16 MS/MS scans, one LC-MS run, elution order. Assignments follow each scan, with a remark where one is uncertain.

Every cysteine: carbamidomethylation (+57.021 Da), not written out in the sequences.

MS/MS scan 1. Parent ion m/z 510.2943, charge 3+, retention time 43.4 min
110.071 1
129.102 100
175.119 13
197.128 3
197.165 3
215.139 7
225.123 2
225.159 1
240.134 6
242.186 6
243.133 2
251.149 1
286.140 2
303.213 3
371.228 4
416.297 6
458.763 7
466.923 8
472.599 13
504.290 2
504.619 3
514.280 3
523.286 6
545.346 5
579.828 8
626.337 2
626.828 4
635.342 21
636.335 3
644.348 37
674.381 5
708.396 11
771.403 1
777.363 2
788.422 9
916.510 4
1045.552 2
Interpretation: EKLLLEEKEELR
Chance of being right: 0.40
Peak assignments: 175.12 is y1 | 240.13 is b2-H2O | 371.23 is b3 | 504.29 is prec-H2O^3+ | 504.62 is prec-NH3^3+ | 514.28 is y8-H2O^2+ | 523.29 is y8^2+ | 579.83 is y9^2+ | 674.38 is y5 | 1045.55 is y8

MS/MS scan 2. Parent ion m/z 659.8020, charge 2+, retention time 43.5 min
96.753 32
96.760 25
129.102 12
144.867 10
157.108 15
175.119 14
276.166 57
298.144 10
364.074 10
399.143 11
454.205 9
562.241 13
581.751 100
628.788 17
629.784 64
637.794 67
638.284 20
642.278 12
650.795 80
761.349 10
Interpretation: not identified

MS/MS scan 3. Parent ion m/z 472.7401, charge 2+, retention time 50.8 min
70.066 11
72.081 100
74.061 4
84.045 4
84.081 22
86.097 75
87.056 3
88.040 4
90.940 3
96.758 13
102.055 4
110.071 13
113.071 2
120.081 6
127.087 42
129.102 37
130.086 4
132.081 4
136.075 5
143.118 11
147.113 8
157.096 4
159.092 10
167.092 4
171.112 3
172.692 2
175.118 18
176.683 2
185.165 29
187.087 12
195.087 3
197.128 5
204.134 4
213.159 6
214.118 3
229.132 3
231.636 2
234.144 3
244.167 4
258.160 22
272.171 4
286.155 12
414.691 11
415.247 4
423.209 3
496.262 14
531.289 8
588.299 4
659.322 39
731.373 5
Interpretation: VWYSHPR
Chance of being right: 0.75
Peak assignments: 70.07 is immonium P | 72.08 is immonium V | 110.07 is immonium H | 136.08 is immonium Y | 159.09 is immonium W | 175.12 is y1 | 258.16 is a2 | 272.17 is y2 | 286.16 is b2 | 414.69 is y6-NH3^2+ | 423.21 is y6^2+ | 496.26 is y4 | 659.32 is y5

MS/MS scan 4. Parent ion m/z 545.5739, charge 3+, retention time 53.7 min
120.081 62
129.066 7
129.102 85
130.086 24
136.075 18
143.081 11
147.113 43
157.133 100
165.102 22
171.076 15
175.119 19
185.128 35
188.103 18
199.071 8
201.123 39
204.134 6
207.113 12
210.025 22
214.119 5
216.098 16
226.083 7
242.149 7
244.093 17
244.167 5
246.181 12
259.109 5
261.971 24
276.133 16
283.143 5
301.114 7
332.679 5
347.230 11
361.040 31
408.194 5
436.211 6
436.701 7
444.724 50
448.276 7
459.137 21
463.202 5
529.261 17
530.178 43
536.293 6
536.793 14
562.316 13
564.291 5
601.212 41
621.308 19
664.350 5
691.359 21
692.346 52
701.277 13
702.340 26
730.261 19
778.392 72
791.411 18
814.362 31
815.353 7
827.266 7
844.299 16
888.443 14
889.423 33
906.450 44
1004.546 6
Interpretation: unassigned

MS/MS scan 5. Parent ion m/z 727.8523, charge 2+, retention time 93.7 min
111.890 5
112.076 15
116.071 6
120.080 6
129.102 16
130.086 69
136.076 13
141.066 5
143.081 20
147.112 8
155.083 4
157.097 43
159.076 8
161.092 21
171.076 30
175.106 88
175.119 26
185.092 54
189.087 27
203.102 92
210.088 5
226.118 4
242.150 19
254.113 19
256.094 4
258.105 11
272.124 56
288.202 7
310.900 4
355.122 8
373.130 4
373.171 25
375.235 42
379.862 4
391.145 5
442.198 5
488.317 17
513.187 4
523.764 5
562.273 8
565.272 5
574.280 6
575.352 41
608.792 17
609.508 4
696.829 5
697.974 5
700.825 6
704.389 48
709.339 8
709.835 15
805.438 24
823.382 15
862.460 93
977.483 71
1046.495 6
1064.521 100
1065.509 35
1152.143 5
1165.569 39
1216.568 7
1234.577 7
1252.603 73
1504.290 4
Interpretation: unassigned

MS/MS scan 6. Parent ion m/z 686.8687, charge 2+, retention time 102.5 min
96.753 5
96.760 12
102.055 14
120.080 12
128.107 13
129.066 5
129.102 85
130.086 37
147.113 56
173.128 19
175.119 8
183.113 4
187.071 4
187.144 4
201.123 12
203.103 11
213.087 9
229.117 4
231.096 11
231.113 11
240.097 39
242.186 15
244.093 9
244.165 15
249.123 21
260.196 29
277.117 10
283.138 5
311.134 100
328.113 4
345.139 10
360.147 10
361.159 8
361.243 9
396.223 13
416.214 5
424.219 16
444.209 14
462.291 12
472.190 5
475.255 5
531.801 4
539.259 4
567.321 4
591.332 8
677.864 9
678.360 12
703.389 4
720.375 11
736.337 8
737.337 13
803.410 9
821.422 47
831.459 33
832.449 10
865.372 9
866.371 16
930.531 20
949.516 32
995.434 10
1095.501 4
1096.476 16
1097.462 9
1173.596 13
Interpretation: no peptide assigned

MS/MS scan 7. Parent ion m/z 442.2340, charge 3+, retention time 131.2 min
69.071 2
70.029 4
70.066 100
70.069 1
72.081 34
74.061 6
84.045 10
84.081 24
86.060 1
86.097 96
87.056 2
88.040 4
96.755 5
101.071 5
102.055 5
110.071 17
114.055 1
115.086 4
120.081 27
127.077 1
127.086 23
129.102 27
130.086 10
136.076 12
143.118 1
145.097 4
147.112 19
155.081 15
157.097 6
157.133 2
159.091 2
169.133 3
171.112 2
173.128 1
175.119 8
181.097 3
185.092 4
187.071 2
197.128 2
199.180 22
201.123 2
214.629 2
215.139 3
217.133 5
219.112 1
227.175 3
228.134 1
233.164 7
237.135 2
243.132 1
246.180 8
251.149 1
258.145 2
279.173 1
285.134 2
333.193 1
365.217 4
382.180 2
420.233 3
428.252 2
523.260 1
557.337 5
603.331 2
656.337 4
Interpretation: GPSPFHVVEEVK
Chance of being right: 0.30
Peak assignments: 70.07 is immonium P | 72.08 is immonium V | 74.06 is y1^2+ | 84.05 is immonium E-H2O | 84.08 is immonium K-NH3 | 102.06 is immonium E | 110.07 is immonium H | 120.08 is immonium F | 127.09 is a2 | 129.10 is y1-H2O | 130.09 is y1-NH3 | 147.11 is y1 | 155.08 is b2 | 157.10 is int PS-CO | 185.09 is int PS | 237.14 is int HV | 246.18 is y2 | 285.13 is int FH | 420.23 is y7^2+ | 603.33 is y5

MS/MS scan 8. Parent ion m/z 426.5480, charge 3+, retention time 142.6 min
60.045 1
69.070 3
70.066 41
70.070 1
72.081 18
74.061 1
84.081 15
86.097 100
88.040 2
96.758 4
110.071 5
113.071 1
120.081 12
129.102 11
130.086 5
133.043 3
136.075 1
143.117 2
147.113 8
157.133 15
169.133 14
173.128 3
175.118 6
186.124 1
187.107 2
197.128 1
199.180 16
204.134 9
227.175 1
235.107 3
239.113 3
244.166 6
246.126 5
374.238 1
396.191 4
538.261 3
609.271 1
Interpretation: no confident match

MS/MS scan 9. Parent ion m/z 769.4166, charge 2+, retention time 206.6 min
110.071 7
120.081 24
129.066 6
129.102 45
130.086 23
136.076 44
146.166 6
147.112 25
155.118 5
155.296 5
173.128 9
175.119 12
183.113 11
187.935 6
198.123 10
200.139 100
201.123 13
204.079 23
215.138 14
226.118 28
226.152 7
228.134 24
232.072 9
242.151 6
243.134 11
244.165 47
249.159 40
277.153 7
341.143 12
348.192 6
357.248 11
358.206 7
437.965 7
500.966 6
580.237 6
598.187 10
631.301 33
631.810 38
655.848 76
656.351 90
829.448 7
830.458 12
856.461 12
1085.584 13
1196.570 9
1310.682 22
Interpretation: NIPQDGNSIIELPK
Chance of being right: 0.80
Peak assignments: 129.10 is y1-H2O | 130.09 is y1-NH3 | 147.11 is y1 | 200.14 is a2 | 226.15 is y2-H2O | 228.13 is b2 | 244.17 is y2 | 341.14 is int PQD | 357.25 is y3 | 655.85 is y12^2+ | 656.35 is y12^2+ 13C | 1085.58 is y10 | 1310.68 is y12

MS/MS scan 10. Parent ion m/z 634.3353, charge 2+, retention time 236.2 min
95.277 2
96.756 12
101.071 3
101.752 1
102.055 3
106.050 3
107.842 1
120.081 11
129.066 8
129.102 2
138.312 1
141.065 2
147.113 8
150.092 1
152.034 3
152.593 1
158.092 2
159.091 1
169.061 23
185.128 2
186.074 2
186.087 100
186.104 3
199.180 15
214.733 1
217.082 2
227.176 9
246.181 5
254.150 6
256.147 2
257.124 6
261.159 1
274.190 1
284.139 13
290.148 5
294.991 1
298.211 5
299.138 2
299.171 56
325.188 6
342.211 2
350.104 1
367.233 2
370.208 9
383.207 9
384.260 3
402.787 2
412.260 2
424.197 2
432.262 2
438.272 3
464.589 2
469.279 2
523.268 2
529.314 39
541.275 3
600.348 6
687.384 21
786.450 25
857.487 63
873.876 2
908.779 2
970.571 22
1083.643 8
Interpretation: QQLVHAEDTVK
Chance of being right: 0.30
Peak assignments: 101.07 is a1 | 102.06 is immonium E | 129.10 is y1-H2O | 147.11 is y1 | 246.18 is y2 | 257.12 is b2 | 342.21 is a3 | 370.21 is b3 | 469.28 is b4
Apparently also in the isolation window: GQLIAVSAPWVK/2 at m/z 634.87, with 186.09 is b2 | 299.17 is b3 | 432.26 is y3 | 529.31 is y4 | 600.35 is y5 | 687.38 is y6 | 786.45 is y7 | 857.49 is y8 | 970.57 is y9

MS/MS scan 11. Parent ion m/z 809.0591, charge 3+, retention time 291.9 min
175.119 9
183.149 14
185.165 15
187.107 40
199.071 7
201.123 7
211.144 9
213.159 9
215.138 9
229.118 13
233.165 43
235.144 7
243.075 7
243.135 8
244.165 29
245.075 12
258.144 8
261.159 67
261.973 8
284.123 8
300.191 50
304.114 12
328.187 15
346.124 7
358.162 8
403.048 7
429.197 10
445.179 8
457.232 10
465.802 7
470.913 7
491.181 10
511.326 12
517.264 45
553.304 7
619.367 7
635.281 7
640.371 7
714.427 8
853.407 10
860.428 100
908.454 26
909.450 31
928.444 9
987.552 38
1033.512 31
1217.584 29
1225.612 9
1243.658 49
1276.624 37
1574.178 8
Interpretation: not identified

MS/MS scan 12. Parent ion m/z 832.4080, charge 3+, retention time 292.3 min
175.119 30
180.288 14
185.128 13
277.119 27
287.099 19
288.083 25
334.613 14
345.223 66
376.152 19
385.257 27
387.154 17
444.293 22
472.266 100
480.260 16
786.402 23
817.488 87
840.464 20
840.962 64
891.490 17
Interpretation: unknown

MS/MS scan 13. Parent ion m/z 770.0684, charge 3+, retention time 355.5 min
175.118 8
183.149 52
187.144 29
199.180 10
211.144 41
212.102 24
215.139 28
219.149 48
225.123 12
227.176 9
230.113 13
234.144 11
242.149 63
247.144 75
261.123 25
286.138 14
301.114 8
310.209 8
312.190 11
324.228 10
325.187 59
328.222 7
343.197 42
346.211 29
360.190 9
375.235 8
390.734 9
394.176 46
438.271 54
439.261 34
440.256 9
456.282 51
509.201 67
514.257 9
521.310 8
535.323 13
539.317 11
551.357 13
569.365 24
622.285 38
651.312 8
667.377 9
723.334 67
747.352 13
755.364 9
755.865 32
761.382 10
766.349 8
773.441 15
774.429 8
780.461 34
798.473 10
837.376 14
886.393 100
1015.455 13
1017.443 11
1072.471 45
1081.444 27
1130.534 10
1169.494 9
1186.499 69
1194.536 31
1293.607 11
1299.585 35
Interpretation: unidentified

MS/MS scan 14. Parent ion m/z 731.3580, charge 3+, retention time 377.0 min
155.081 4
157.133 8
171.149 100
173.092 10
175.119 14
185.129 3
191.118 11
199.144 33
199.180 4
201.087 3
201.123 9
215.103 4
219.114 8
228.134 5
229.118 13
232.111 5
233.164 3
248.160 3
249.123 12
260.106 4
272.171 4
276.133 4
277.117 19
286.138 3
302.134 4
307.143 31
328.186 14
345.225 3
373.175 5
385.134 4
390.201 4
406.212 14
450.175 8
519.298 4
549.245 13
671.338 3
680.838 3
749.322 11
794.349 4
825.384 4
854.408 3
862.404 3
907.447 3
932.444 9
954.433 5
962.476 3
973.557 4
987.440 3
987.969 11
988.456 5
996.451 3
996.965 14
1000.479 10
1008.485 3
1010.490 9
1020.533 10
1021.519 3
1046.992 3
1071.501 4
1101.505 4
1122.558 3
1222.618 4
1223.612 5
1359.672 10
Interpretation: none found

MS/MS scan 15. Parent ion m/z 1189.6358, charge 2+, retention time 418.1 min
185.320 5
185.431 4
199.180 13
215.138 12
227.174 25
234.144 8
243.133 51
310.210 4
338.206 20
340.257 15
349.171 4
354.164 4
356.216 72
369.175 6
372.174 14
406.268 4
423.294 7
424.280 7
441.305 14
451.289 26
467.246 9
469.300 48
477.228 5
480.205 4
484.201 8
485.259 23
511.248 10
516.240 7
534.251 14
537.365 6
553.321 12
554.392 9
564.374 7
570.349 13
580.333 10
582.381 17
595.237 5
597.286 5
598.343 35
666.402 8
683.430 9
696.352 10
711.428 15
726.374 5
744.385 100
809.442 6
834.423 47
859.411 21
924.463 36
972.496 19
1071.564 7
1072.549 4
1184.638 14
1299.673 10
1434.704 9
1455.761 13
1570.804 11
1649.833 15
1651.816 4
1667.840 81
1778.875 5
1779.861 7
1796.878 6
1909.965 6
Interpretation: no confident match

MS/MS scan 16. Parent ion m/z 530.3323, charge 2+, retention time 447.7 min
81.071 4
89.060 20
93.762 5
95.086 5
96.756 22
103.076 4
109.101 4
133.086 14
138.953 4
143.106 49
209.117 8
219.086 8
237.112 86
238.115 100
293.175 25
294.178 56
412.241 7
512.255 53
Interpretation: LPKKVEAFK
Chance of being right: 0.30
Peak assignments: 294.18 is y2

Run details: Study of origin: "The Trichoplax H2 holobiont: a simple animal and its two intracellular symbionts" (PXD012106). Sample from Trichoplax sp. H2. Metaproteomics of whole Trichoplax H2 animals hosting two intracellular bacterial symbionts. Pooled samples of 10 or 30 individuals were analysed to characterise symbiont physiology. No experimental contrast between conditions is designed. Recorded for this sample: material: whole animals. The proteins underwent trypsin digestion. Acquired on Q Exactive with HCD.